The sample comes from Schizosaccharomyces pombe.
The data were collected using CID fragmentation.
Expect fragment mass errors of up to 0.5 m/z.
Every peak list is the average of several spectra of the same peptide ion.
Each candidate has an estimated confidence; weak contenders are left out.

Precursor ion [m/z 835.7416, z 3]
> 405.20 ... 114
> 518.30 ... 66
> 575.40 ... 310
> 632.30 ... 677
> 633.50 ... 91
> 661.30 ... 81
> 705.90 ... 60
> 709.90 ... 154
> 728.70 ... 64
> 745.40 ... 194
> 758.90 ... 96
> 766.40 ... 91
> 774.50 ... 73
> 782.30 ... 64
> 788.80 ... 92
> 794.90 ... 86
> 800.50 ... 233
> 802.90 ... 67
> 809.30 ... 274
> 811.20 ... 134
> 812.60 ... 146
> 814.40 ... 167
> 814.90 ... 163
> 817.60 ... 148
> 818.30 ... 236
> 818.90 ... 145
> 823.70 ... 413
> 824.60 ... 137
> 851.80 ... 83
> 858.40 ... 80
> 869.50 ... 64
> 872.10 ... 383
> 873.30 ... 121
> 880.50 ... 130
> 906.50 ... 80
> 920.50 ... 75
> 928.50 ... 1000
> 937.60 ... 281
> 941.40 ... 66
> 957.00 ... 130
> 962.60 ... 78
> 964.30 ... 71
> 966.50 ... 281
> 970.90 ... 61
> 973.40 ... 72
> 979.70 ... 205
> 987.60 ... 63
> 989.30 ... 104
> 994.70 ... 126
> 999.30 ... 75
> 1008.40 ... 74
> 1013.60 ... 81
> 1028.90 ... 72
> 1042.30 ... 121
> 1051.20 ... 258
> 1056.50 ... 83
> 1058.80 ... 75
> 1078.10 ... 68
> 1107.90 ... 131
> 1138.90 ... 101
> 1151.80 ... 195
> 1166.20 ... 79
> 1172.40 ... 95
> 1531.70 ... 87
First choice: VDANEEEANAEFVIQTLGGLNSGK
Chance of being right: 90%
Close rivals: none
Modifications: none
Calculated mass: 2504.2031 Da
Matched intensity: 46%
Backbone bonds with an ion: 12 of 23
From protein: Protein big1 (big1, Q9Y7R6)
Order not shown by the fragments: V1-E5, E6-A8, N9-E11, F12-V13, Q15-T16, G23-K24
Fragment ions: 405.20 y4+, 518.30 y5+, 575.40 y6+, 632.30 y7+, 709.90 b13++, 745.40 y8+, 766.40 b14++, 858.40 b8+, 872.10 b16-H2O++, 928.50 b17-H2O++, 937.60 b17++, 957.00 b18-H2O++, 989.30 y19++, 994.70 b19++, 1051.20 b20++, 1107.90 b21++, 1151.80 b22++, 1172.40 b11+, 1531.70 b14+